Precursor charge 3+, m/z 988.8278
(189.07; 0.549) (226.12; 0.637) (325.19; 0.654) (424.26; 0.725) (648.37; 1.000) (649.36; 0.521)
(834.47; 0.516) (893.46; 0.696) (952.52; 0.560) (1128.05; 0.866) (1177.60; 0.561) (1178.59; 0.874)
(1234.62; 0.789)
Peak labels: 648.37 -> y5 | 834.47 -> y7 +SV | 1177.60 -> y10 +PMD | 1234.62 -> y11 +G | 189.07 -> b2 +MG | 325.19 -> int. VPQ | 424.26 -> int. VPQV
Proposed peptide: MGVPQVVSVGAVDMVNFGPMDSVPEKFK 60%
Neutral mass: 2963.462 Da

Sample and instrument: Origin (species): Eubacterium maltosivorans. Recorded for this sample: material: cells; medium: basal medium with 2.5 g/L peptone and 2.5 g/L yeast extract; treatment: carnitine; dose: 20 mM; time: late exponential phase. The proteins underwent trypsin digestion. Fragmentation by HCD; spectra measured on Orbitrap Exploris 480.